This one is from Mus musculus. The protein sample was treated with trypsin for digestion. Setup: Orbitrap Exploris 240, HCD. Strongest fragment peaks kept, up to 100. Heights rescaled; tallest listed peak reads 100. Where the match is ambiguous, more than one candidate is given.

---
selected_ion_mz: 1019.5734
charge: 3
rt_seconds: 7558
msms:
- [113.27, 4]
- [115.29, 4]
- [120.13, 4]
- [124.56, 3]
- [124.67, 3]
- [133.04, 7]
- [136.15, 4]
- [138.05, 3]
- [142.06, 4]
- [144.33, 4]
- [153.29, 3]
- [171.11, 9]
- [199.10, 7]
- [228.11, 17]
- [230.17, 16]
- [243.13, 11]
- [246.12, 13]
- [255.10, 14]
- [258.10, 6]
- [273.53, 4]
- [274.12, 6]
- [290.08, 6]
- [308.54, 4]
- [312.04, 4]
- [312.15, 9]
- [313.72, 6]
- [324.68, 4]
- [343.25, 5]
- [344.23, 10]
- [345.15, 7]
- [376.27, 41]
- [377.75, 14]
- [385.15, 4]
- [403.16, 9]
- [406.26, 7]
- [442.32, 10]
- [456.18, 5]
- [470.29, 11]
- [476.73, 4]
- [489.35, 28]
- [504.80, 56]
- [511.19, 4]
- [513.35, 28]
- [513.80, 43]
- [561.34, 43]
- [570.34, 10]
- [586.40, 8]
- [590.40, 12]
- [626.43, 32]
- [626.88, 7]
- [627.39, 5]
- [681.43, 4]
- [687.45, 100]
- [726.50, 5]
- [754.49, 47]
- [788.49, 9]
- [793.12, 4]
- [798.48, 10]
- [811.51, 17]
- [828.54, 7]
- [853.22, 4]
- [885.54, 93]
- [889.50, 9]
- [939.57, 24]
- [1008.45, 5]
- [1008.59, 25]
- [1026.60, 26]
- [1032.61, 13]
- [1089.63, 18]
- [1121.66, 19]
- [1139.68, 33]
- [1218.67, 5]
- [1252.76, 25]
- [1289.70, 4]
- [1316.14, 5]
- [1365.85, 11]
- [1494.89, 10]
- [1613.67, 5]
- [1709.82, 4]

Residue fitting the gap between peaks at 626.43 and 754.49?
Measured gap 128.06 versus residue mass 128.06: a match to glutamine (Q).

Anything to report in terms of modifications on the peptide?
Yes. What should be reported: a TMT 6/10/11-plex tag on the N-terminus, carbamidomethylation on C13 and a TMT 6/10/11-plex tag on K24.

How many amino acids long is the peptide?
It has 24 residues.

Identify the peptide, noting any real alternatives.
[TMT6plex]-LVALQGQSLILEC[Carbamidomethyl]IAEGFPTPTIK[TMT6plex]
Confidence: 99%
Alternatives: -

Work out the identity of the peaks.
y1 376.27
y2 489.35
y3 590.40
y4 687.45
y4^2 344.23
y5 788.49
y6 885.54
y7 1032.61
y8 1089.63
y9 1218.67
y10 1289.70
b1 343.25
b2 442.32
b3 513.35
b4 626.43
b5 754.49
b6 811.51
b7 939.57
b8 1026.60
b9 1139.68
b10 1252.76
b11 1365.85
b12 1494.89
b8-H2O 1008.59
b9-H2O 1121.66
a5 726.50
int(VA) 171.11
int(PT) 199.10
int(LE) 243.13
int(C[Carbamidomethyl]I-CO) 246.12
int(AEG) 258.10
int(C[Carbamidomethyl]I) 274.12
int(EC[Carbamidomethyl]) 290.08
int(C[Carbamidomethyl]IA) 345.15
int(LEC[Carbamidomethyl]-H2O) 385.15
int(LEC[Carbamidomethyl]) 403.16
Imm-C(cam) 133.04
cleaved tag 230.17

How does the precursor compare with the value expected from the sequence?
Using the theoretical m/z of 1019.5872, one obtains an error of -13.5 ppm.

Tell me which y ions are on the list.
y1, y2, y3, y4, y5, y6, y7, y8, y9 and y10.

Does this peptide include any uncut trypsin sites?
No site was missed.